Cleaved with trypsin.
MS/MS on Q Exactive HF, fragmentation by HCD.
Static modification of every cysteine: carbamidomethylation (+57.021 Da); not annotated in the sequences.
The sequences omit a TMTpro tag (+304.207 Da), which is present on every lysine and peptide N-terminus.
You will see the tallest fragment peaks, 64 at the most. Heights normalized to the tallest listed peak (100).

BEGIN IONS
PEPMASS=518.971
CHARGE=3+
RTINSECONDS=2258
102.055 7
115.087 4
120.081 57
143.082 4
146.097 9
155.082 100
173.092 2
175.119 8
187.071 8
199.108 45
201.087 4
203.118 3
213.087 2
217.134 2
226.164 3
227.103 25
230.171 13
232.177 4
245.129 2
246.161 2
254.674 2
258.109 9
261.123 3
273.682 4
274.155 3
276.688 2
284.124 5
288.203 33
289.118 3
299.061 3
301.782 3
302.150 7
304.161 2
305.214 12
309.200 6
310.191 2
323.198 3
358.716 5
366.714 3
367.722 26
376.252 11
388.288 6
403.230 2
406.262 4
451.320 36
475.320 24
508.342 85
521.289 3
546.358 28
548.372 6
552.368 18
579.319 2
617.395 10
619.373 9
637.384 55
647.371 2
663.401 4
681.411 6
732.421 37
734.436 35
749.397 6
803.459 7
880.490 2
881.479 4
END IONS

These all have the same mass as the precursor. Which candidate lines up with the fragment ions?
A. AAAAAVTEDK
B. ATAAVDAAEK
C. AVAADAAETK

Candidate C. b and y ions matched: 3 for A, 4 for B and 11 for C.

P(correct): 99%
Assigned peaks:
- 102.055: imm(E)
- 226.164: y1++
- 258.109: AAD internal
- 276.688: y2++
- 305.214: cleaved tag
- 367.722: y4-H2O++
- 376.252: b1
- 451.320: y1
- 475.320: b2
- 546.358: b3
- 552.368: y2
- 617.395: b4
- 663.401: y3-H2O
- 681.411: y3
- 732.421: b5
- 734.436: y4-H2O
- 803.459: b6